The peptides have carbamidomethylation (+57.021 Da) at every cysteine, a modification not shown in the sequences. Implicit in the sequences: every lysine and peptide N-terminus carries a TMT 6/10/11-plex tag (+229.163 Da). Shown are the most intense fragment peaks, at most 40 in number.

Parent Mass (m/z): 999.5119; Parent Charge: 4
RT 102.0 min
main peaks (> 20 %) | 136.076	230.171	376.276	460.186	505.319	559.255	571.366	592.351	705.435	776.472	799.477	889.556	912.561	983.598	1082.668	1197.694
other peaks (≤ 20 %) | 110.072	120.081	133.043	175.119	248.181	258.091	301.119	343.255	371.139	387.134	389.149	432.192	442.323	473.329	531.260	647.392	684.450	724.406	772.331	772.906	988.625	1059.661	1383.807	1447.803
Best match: LVEIDIAVDPCEGTNLCAYGQPGSM[Oxidation]AVLAISEK
Chance of being right: 98%
Modifications: oxidation on M25
Elemental formula: C167[13C]8H286N40[15N]2O57S3
Monoisotopic mass: 3994.0143 Da
Bond coverage: 18 of 32
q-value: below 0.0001
From protein: D-fructose 1,6-bisphosphatase class 2/sedoheptulose 1,7-bisphosphatase (Synpcc7942_0505, Q31QY2)
Order taken from the database: P10-Q21, P22-M25
Interpreted peaks: y_1 = 376.276, y_2 = 505.319, y_3 = 592.351, y_4 = 705.435, y_5 = 776.472, y_6 = 889.556, y_7 = 988.625, y_8 = 1059.661, y_12 = 1447.803, y_12^2 = 724.406, b_1 = 343.255, b_2 = 442.323, b_3 = 571.366, b_4 = 684.450, b_5 = 799.477, b_6 = 912.561, b_7 = 983.598, b_8 = 1082.668, b_9 = 1197.694, y_12-64 = 1383.807, int(PC) = 258.091, int(PCE) = 387.134, int(PGSM[Oxidation]) = 389.149, int(PGSM[Oxidation]A) = 460.186, int(PGSM[Oxidation]AV) = 559.255, immonium C(cam) = 133.043, immonium Y = 136.076, cleaved tag = 230.171

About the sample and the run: The sample material stems from Synechococcus elongatus PCC 7942 = FACHB-805. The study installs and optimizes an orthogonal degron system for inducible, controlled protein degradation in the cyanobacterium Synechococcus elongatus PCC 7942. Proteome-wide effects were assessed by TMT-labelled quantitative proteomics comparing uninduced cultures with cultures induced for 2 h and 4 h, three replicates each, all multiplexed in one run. Sample details: strain: PCC 7942; method: TMT labelling, nanoLC-MS/MS Q Exactive HF-X, HCD DDA; mixed conditions: uninduced, 2 h induced, 4 h induced degron system (3 replicates each). The peptides come from proteins digested with trypsin.